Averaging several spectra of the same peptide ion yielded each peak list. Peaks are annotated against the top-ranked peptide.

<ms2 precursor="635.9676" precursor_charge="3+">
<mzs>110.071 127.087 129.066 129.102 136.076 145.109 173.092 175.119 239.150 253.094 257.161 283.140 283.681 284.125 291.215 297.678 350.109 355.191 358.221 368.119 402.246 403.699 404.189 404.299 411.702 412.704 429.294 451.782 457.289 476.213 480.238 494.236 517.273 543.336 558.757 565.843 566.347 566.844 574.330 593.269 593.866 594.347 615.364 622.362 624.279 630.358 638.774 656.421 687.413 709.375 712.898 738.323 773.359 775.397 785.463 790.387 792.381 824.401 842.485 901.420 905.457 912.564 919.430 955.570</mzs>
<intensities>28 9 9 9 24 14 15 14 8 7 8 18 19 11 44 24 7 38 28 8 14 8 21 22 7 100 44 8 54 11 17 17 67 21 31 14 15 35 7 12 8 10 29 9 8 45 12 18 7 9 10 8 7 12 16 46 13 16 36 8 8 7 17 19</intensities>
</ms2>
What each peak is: {"110.071": "imm. H", "136.076": "imm. Y", "145.109": "cleaved tag", "175.119": "y1", "253.094": "internal HD", "297.678": "b4^2+", "355.191": "b5^2+", "358.221": "b2", "368.119": "internal HDD", "403.699": "b6-18^2+", "404.189": "y3", "412.704": "b6^2+", "429.294": "a3", "457.289": "b3", "494.236": "b7^2+", "517.273": "y4", "558.757": "b8^2+", "566.347": "a4", "594.347": "b4", "630.358": "y5", "638.774": "b9^2+", "709.375": "b5", "773.359": "y6-17", "790.387": "y6", "824.401": "b6", "901.420": "y7-18", "919.430": "y7"}
Sequence: (+144.10)-VNVHDDYEC(+57.02)LLNDR (99%)
PTMs: an iTRAQ 4-plex tag on the N-terminus and carbamidomethylation on C9
Explained intensity: 57%
Bond coverage: 11 of 13

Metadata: Organism(s): Plasmodium falciparum. Which fragmentation method? HCD.